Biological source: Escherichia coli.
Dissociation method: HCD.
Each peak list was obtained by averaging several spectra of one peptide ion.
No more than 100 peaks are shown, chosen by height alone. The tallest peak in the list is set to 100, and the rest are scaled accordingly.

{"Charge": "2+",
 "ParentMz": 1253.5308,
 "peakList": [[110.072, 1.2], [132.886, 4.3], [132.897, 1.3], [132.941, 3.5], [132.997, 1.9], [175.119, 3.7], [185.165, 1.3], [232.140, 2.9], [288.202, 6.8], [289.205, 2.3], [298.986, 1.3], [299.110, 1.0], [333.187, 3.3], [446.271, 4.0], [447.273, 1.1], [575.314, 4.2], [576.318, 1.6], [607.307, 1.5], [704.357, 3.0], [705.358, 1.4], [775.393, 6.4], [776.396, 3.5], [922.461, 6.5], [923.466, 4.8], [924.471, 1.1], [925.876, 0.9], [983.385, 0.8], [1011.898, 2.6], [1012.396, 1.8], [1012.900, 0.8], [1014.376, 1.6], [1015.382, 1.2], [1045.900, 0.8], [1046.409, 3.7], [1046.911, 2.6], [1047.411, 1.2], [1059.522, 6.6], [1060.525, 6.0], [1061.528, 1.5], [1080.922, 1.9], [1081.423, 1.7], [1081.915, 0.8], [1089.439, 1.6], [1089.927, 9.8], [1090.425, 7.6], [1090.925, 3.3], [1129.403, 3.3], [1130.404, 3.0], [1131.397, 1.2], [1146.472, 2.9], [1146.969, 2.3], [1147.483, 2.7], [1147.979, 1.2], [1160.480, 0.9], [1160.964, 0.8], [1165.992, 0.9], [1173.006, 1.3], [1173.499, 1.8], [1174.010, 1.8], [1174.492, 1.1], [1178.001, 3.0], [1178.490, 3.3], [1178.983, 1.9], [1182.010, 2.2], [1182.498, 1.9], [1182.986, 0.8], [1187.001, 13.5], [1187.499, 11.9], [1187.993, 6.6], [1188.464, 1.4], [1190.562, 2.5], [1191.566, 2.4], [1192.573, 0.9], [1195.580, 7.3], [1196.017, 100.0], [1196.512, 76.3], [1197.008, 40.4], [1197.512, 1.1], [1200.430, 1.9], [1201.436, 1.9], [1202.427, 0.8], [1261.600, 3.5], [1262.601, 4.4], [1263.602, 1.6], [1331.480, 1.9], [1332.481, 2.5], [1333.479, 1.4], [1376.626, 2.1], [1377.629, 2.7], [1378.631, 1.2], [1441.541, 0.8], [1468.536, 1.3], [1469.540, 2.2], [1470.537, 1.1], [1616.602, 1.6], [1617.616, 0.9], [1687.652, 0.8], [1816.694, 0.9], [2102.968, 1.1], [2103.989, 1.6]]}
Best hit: VLSC[Carbamidomethyl]GNGGSHC[Carbamidomethyl]DAMHF[Deamidated]AEELTGR (0.90)
Mods: carbamidomethylation on C4, carbamidomethylation on C11 and deamidation on F16
Molecular formula: C101H156N32O37S3
Monoisotopic mass: 2505.0471 Da
Cleavages seen: 7 of 22
From protein: Phosphoheptose isomerase (gmhA, P63224)
Location: 47-69
Species: Escherichia coli
Fragment annotation: immonium H = 110.07 | y1 = 175.12 | a2 = 185.17 | y2 = 232.14 | y3 = 333.19 | y4 = 446.27 | y4 M+1 = 447.27 | y5 = 575.31 | y5 M+1 = 576.32 | y6 = 704.36 | y6 M+1 = 705.36 | y7 = 775.39 | y7 M+1 = 776.40